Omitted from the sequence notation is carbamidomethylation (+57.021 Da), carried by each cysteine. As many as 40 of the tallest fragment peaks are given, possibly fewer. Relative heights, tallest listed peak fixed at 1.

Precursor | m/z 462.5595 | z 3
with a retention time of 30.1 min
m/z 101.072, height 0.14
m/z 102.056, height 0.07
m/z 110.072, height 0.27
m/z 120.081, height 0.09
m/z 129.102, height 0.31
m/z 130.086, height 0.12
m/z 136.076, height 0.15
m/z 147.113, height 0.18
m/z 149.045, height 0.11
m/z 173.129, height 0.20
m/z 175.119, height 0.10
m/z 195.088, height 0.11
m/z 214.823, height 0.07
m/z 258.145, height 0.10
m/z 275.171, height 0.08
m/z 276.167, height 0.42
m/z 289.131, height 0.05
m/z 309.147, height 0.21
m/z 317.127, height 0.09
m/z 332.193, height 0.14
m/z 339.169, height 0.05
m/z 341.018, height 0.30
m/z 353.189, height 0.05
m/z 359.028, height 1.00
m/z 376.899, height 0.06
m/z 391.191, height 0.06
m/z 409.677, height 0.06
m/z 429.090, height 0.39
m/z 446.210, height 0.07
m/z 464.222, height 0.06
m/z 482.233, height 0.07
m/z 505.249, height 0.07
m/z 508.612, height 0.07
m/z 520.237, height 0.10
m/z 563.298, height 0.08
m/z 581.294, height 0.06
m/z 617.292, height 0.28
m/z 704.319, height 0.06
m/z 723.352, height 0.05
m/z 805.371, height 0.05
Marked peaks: 102.056 = imm E, 110.072 = imm H, 173.129 = a_2, 175.119 = y_1, 258.145 = b_3, 276.167 = y_2, 309.147 = y_5++, 391.191 = y_3, 464.222 = b_5-H2O, 482.233 = b_5, 520.237 = y_4, 563.298 = b_6-H2O, 581.294 = b_6, 617.292 = y_5, 704.319 = y_6, 805.371 = y_7
Best match: TVGHSVTSPEDTR
Match confidence: near certain
Modifications: none
Elemental formula: C56H92N18O23
Calculated monoisotopic mass: 1384.6583 Da
Error: -1.2 ppm
Matched intensity: 36%
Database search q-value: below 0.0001
Measured neutral mass: 1384.657 Da
Residues the ladder does not order: T1-G3, H4-S5

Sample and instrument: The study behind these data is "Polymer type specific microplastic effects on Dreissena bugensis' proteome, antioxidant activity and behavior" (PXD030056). Organism(s): Dreissena rostriformis bugensis. Proteolysis was carried out with trypsin. Acquisition was done on Q Exactive HF-X.